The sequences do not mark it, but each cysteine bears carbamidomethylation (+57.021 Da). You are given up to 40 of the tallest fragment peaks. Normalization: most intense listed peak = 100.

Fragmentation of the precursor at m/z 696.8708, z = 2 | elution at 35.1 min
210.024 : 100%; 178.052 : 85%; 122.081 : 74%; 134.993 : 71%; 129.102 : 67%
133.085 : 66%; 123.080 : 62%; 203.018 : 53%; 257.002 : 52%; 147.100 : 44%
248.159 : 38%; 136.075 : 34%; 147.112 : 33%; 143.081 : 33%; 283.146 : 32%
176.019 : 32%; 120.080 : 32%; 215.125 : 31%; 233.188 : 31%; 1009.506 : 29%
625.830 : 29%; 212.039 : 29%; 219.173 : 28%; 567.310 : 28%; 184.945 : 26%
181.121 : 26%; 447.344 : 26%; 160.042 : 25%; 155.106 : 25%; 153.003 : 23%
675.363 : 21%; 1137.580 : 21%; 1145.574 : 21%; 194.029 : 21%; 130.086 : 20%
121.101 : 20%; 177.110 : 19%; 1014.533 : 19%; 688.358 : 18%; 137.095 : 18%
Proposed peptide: (carb)-VLQTLREMMTK
Certainty: fairly high, 90%
Modifications: carbamylation on the N-terminus
Elemental formula: C58H105N17O18S2
Calculated monoisotopic mass: 1391.7265 Da
Explained intensity: 21%
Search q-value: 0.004
Source protein: Inositol 1,4,5-trisphosphate-gated calcium channel ITPR1 (Itpr1, P11881)
Organism: Mus musculus
Residues the ladder does not order: L2-Q3, T4-M8
Annotation:
210.024 : 100% n/a; 178.052 : 85% n/a; 122.081 : 74% n/a; 134.993 : 71% n/a; 129.102 : 67% y1-H2O
133.085 : 66% n/a; 123.080 : 62% n/a; 203.018 : 53% n/a; 257.002 : 52% n/a; 147.100 : 44% n/a
248.159 : 38% y2; 136.075 : 34% n/a; 147.112 : 33% y1; 143.081 : 33% b1; 283.146 : 32% n/a
176.019 : 32% n/a; 120.080 : 32% n/a; 215.125 : 31% n/a; 233.188 : 31% n/a; 1009.506 : 29% y8
625.830 : 29% y10++; 212.039 : 29% n/a; 219.173 : 28% n/a; 567.310 : 28% n/a; 184.945 : 26% n/a
181.121 : 26% n/a; 447.344 : 26% n/a; 160.042 : 25% n/a; 155.106 : 25% n/a; 153.003 : 23% n/a
675.363 : 21% n/a; 1137.580 : 21% n/a; 1145.574 : 21% b9; 194.029 : 21% n/a; 130.086 : 20% y1-NH3
121.101 : 20% n/a; 177.110 : 19% n/a; 1014.533 : 19% b8; 688.358 : 18% precursor-NH3++; 137.095 : 18% n/a

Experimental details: The sample was sourced from Mus musculus. Sample conditions: material: testis lysate; treatment: immunoprecipitation with anti-SMG7. Protease used: trypsin. Data were collected with HCD fragmentation on LTQ Orbitrap Elite.